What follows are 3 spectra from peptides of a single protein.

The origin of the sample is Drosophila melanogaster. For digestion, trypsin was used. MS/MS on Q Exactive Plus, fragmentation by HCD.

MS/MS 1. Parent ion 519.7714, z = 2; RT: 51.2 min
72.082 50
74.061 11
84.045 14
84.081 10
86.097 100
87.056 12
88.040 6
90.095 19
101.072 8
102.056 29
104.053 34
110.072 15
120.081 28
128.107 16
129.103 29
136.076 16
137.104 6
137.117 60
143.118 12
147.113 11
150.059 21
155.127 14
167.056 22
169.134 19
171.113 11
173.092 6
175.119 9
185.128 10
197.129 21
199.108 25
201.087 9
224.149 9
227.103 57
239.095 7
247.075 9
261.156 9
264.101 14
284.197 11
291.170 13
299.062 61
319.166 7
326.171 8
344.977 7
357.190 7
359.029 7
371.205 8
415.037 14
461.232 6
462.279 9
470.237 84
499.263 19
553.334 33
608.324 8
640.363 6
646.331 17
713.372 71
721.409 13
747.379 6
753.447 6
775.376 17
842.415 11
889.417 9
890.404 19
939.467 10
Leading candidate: VPEPSWTSK(+8) (high, 95%)
Peak labels: 72.08 Imm-V, 74.06 Imm-T, 84.05 Imm-E-H2O, 102.06 Imm-E, 137.12 y1-H2O, 155.13 y1, 169.13 a2, 197.13 b2, 224.15 y2-H2O, 326.17 b3, 357.19 y6 2+, 461.23 y8-H2O 2+, 470.24 y8 2+, 713.37 y6, 842.42 y7, 939.47 y8

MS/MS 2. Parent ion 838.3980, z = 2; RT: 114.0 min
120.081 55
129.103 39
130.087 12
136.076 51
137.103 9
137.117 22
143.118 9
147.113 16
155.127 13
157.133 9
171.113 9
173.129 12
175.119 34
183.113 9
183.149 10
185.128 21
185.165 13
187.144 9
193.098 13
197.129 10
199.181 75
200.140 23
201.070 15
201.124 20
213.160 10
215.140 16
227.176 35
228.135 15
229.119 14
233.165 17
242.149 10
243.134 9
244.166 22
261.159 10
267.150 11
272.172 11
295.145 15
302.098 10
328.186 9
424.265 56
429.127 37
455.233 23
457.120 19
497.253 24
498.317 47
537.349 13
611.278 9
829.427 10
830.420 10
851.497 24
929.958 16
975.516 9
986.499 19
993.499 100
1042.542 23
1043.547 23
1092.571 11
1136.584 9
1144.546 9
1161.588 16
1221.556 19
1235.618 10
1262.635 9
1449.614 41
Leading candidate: LIC(nem)C(nem)PEDDIPATK(+8) (very high, 99%)
Peak labels: 137.12 y1-H2O, 155.13 y1, 199.18 a2, 227.18 b2, 424.27 y4, 455.23 b3, 497.25 y9 2+, 537.35 y5, 611.28 y10 2+, 993.50 y9, 1221.56 y10, 1449.61 y11

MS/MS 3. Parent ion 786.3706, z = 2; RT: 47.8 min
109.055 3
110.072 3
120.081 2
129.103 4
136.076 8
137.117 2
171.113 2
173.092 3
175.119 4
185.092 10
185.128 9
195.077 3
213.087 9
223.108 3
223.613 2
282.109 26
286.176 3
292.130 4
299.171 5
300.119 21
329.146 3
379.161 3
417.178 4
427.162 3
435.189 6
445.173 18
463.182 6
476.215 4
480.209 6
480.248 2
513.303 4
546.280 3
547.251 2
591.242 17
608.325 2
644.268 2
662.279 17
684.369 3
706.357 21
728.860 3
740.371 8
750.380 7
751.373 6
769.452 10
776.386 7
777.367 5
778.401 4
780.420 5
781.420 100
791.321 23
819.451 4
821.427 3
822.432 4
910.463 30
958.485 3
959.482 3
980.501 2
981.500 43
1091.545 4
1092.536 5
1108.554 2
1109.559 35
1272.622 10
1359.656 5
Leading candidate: DPSYQAEPGNTINR(+10) (very high, 99%)
Peak labels: 136.08 Imm-Y, 185.09 a2, 185.13 y1, 195.08 b2-H2O, 213.09 b2, 282.11 b3-H2O, 292.13 internal YQ, 299.17 y2, 300.12 b3, 329.15 internal QAE, 379.16 internal SYQ, 435.19 a4, 445.17 b4-H2O, 463.18 b4, 476.22 internal PSYQ, 513.30 y4, 546.28 y10-H2O 2+, 547.25 internal PSYQA, 591.24 b5, 644.27 b6-H2O, 662.28 b6, 684.37 y6, 728.86 y13 2+, 777.37 parent-H2O 2+, 781.42 y7, 791.32 b7, 910.46 y8, 981.50 y9, 1091.55 y10-H2O, 1092.54 y10-NH3, 1109.56 y10, 1272.62 y11, 1359.66 y12

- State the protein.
  LD20423p (Dmel\CG9641, Q9VQJ6).

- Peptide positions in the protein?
  DPSYQAEPGNTINR (96-109), VPEPSWTSK (233-241), LICCPEDDIPATK (323-335).

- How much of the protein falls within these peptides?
  They cover 7% of the protein, 36 of its 535 residues.